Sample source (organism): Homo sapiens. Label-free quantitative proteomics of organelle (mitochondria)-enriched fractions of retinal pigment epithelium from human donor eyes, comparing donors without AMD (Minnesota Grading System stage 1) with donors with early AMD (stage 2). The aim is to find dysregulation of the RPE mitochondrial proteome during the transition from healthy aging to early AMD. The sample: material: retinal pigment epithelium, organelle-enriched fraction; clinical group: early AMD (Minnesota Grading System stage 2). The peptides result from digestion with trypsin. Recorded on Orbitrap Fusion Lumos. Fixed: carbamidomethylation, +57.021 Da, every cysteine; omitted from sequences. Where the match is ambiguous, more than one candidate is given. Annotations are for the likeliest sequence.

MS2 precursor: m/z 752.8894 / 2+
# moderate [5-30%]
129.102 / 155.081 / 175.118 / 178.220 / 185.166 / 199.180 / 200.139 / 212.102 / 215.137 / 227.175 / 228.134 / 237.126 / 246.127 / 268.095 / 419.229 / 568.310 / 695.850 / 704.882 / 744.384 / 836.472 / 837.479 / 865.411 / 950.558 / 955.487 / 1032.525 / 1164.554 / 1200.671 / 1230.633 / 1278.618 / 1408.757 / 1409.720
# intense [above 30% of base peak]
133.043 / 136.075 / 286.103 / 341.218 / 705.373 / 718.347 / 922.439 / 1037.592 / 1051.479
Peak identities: y1 175.118, a2 199.180, b2 227.175, b3 341.218, y7 718.347, parent-NH3++ 744.384, y8 865.411, y9 922.439, y10 1051.479, y11 1164.554, y12 1278.618
Best hit: LLNLEGFPSGSQSR
Probability: 0.99
Modifications: none | Elemental formula: C65H105N19O22 | Explained intensity: 39% | Cleavages seen: 7 of 13 | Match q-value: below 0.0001 | Protein's organism: Homo sapiens | Precursor neutral mass: 1503.764 Da | Order not fixed by the main ion series: P8-S13